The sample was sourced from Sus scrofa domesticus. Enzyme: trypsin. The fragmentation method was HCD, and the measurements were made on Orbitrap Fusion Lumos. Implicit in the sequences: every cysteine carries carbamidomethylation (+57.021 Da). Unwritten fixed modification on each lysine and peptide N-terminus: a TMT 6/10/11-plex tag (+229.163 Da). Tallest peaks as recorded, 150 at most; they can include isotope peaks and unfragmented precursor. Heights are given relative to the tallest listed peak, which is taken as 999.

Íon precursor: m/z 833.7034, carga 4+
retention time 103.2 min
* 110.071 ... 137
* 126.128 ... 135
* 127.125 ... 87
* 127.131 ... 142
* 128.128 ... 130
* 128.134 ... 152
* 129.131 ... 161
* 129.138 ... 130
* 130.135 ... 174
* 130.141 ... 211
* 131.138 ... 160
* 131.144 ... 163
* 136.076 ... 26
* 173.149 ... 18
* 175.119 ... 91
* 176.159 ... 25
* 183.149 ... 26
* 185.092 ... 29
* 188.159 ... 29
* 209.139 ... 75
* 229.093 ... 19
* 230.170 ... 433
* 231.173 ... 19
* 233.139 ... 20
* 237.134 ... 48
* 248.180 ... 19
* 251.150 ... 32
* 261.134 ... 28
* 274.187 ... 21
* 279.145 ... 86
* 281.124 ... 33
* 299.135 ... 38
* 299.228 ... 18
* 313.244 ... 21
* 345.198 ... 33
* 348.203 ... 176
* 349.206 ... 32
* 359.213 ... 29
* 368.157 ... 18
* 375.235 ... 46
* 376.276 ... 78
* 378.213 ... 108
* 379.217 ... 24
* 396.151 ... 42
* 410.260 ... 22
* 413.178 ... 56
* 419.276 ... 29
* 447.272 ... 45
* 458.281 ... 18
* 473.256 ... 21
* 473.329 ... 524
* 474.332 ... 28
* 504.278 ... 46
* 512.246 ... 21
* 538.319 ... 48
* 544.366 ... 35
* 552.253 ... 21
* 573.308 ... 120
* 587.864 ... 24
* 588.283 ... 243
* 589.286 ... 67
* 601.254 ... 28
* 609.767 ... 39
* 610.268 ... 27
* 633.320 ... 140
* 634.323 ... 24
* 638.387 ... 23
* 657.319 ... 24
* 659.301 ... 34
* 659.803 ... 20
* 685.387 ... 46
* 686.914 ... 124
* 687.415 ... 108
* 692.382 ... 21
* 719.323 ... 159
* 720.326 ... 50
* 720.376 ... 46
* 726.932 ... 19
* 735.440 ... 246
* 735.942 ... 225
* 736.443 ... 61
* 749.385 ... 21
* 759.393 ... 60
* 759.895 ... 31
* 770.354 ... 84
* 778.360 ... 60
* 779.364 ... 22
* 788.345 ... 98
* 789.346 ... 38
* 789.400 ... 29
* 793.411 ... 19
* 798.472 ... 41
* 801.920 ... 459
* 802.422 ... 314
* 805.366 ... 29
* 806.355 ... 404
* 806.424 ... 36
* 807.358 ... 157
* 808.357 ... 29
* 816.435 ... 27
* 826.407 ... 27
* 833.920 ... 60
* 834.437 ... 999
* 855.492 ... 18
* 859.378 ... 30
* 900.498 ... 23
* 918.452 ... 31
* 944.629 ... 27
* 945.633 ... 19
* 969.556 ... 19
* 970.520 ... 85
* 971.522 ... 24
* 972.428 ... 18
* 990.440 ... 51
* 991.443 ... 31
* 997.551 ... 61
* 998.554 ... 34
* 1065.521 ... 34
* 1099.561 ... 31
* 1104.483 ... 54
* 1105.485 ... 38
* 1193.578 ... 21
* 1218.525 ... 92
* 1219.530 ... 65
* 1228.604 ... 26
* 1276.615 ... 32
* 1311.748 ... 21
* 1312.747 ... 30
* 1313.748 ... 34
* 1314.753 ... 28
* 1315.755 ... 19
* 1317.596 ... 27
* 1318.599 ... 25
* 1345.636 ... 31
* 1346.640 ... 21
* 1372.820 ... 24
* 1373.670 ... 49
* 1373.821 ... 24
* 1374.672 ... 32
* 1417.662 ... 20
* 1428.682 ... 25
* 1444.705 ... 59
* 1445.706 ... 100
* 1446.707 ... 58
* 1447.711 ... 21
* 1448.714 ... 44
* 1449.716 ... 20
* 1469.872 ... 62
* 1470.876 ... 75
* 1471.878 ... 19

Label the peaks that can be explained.
110.071 immonium H, 126.128 tag reporter, 127.125 tag reporter, 127.131 tag reporter, 128.128 tag reporter, 128.134 tag reporter, 129.131 tag reporter, 129.138 tag reporter, 130.135 tag reporter, 130.141 tag reporter, 131.138 tag reporter, 131.144 tag reporter, 230.170 intact tag, 231.173 intact tag 13C, 281.124 internal PSN-18, 299.135 internal PSN, 348.203 internal PIH, 349.206 internal PIH 13C, 359.213 b1, 376.276 y1, 413.178 internal PSNN, 447.272 internal VPIH, 458.281 y8^3+, 473.256 b2, 473.329 y2, 474.332 y2 13C, 512.246 internal PSNNV, 587.864 y6^2+, 588.283 b3, 589.286 b3 13C, 638.387 y7^2+, 686.914 y8^2+, 687.415 y8^2+ 13C, 719.323 b4, 720.326 b4 13C, 726.932 y9-17^2+, 735.440 y9^2+, 735.942 y9^2+ 13C, 736.443 y9^2+ 13C2, 778.360 a5, 779.364 a5 13C, 788.345 b5-18, 789.346 b5-18 13C, 806.355 b5, 807.358 b5 13C, 808.357 b5 13C2, 900.498 internal PTTENK, 944.629 y4, 945.633 y4 13C, 972.428 b7-18, 990.440 b7, 991.443 b7 13C, 1104.483 b8, 1105.485 b8 13C, 1218.525 b9, 1219.530 b9 13C, 1317.596 b10, 1318.599 b10 13C, 1372.820 y8, 1373.821 y8 13C, 1469.872 y9, 1470.876 y9 13C, 1471.878 y9 13C2

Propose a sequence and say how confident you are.
ENDMSPSNNVVPIHVPPTTENKPK
Estimated probability: 0.99

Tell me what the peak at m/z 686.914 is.
At m/z 686.914 the ion is y8^2+, which denotes the last 8 residues (PTTENKPK), charge 2+.

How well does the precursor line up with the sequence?
The m/z calculates to 833.7035, so the error is -0.2 ppm.